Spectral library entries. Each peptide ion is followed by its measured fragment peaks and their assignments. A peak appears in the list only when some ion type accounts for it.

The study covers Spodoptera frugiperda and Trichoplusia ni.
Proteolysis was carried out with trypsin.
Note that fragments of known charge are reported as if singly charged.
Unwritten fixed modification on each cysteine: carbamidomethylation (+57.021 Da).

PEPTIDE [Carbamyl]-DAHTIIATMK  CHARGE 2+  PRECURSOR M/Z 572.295
Mz 129.102 Int 28 y1-H2O; Mz 130.087 Int 26 y1-NH3
Mz 147.113 Int 50 y1; Mz 197.128 Int 20 int TI-H2O
Mz 209.104 Int 17 int AH; Mz 215.139 Int 36 int TI
Mz 278.154 Int 34 y2; Mz 339.142 Int 16 a3
Mz 367.136 Int 32 b3; Mz 379.201 Int 26 y3
Mz 450.240 Int 24 y4; Mz 468.184 Int 37 b4
Mz 563.788 Int 22 p-NH3²⁺; Mz 581.268 Int 35 b5
Mz 694.353 Int 33 b6; Mz 765.390 Int 31 b7
Mz 777.455 Int 100 y7; Mz 848.426 Int 33 b8-H2O
Mz 896.503 Int 49 y8-H2O; Mz 914.515 Int 69 y8
Mz 967.542 Int 39 y9-H2O; Mz 985.551 Int 33 y9
Mz 1143.585 Int 76 p
ID confidence: good

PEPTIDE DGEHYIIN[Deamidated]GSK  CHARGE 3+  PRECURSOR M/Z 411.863
Mz 129.103 Int 38 y1-H2O; Mz 130.086 Int 18 y1-NH3
Mz 136.076 Int 34 immonium Y; Mz 147.113 Int 59 y1
Mz 173.056 Int 9 b2; Mz 234.145 Int 22 y2
Mz 291.166 Int 73 y3; Mz 324.129 Int 16 int GEH
Mz 388.184 Int 8 y4-H2O; Mz 406.193 Int 100 y4
Mz 439.159 Int 31 b4; Mz 519.275 Int 38 y5
Mz 574.229 Int 15 a5; Mz 584.213 Int 15 b5-H2O
Mz 602.220 Int 55 b5; Mz 715.308 Int 26 b6
Mz 795.426 Int 17 y7
ID confidence: firm

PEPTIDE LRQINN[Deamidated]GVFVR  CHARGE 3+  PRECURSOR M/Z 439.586
Mz 120.081 Int 13 immonium F; Mz 175.119 Int 52 y1
Mz 253.165 Int 14 b2-NH3; Mz 270.192 Int 13 b2
Mz 274.188 Int 20 y2; Mz 370.256 Int 12 a3
Mz 398.251 Int 37 b3; Mz 404.228 Int 9 y3-NH3
Mz 421.256 Int 100 y3; Mz 483.339 Int 24 a4
Mz 511.336 Int 33 b4; Mz 520.325 Int 19 y4
Mz 577.347 Int 55 y5; Mz 625.377 Int 34 b5
Mz 692.373 Int 47 y6; Mz 769.435 Int 8 a7
Mz 780.404 Int 15 b7-NH3; Mz 797.429 Int 25 b7
Mz 806.422 Int 12 y7
ID confidence: firm

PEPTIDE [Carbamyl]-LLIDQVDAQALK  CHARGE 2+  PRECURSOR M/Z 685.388
Mz 129.103 Int 22 a1; Mz 147.113 Int 5 y1
Mz 157.098 Int 40 b1; Mz 199.181 Int 11 int LI-CO
Mz 201.123 Int 3 int ID-CO; Mz 227.175 Int 10 int LI
Mz 229.118 Int 4 int ID; Mz 244.093 Int 4 int DQ
Mz 260.197 Int 4 y2; Mz 270.182 Int 61 b2
Mz 331.234 Int 5 y3; Mz 342.204 Int 8 int LID
Mz 383.268 Int 4 b3; Mz 459.295 Int 4 y4
Mz 530.331 Int 13 y5; Mz 645.357 Int 27 y6
Mz 744.429 Int 24 y7; Mz 855.453 Int 9 y8-NH3
Mz 872.479 Int 19 y8; Mz 987.512 Int 100 y9
Mz 1100.592 Int 41 y10; Mz 1213.682 Int 5 y11
ID confidence: good

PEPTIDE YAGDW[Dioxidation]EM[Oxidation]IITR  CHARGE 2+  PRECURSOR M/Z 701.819
Mz 136.076 Int 86 immonium Y; Mz 175.119 Int 22 y1
Mz 207.113 Int 77 a2; Mz 235.108 Int 33 b2
Mz 276.165 Int 29 y2; Mz 389.253 Int 32 y3
Mz 391.128 Int 6 int GDW[Dioxidation]; Mz 502.337 Int 19 y4
Mz 649.372 Int 16 y5; Mz 714.414 Int 7 y6-CH4SO
Mz 760.403 Int 5 y6-H2O; Mz 778.416 Int 29 y6
Mz 932.485 Int 14 y7-CH4SO; Mz 996.489 Int 18 y7
Mz 1047.514 Int 21 y8-CH4SO; Mz 1104.534 Int 100 y9-CH4SO
Mz 1168.531 Int 85 y9; Mz 1175.565 Int 24 y10-CH4SO
Mz 1239.567 Int 20 y10
ID confidence: good